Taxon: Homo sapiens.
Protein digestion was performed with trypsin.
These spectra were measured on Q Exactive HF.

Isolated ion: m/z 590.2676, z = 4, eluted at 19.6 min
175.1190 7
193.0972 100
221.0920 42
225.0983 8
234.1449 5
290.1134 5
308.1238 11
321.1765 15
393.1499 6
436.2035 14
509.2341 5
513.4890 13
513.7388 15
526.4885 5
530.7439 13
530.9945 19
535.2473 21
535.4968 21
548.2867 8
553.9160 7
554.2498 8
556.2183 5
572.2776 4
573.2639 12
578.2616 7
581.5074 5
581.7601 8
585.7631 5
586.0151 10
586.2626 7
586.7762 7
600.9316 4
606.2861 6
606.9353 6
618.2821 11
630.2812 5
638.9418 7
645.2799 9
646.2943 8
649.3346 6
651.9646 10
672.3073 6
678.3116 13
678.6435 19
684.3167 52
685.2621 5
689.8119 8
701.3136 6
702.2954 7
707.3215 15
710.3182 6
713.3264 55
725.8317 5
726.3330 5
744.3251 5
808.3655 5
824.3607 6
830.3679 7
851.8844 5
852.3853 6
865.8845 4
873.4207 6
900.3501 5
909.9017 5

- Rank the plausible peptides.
  GYSPTHREEEYGKNHHN(+0.98)SSK (confidence 0.98)

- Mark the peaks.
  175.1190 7 ?
193.0972 100 a2
221.0920 42 b2
225.0983 8 ?
234.1449 5 y2
290.1134 5 b3-H2O
308.1238 11 b3
321.1765 15 y3
393.1499 6 ?
436.2035 14 y4
509.2341 5 ?
513.4890 13 y17++++
513.7388 15 y17++++ 13C
526.4885 5 ?
530.7439 13 ?
530.9945 19 ?
535.2473 21 y18++++
535.4968 21 y18++++ 13C
548.2867 8 ?
553.9160 7 ?
554.2498 8 ?
556.2183 5 ?
572.2776 4 ?
573.2639 12 y5
578.2616 7 y10-NH3++
581.5074 5 ?
581.7601 8 ?
585.7631 5 precursor-H2O++++
586.0151 10 precursor-NH3++++
586.2626 7 precursor-NH3++++ 13C
586.7762 7 y10++
600.9316 4 ?
606.2861 6 ?
606.9353 6 ?
618.2821 11 y15+++
630.2812 5 ?
638.9418 7 ?
645.2799 9 ?
646.2943 8 ?
649.3346 6 ?
651.9646 10 y16+++
672.3073 6 ?
678.3116 13 ?
678.6435 19 ?
684.3167 52 y17+++
685.2621 5 ?
689.8119 8 ?
701.3136 6 ?
702.2954 7 ?
707.3215 15 ?
710.3182 6 y6
713.3264 55 y18+++
725.8317 5 ?
726.3330 5 ?
744.3251 5 ?
808.3655 5 ?
824.3607 6 y7
830.3679 7 ?
851.8844 5 ?
852.3853 6 ?
865.8845 4 ?
873.4207 6 ?
900.3501 5 ?
909.9017 5 ?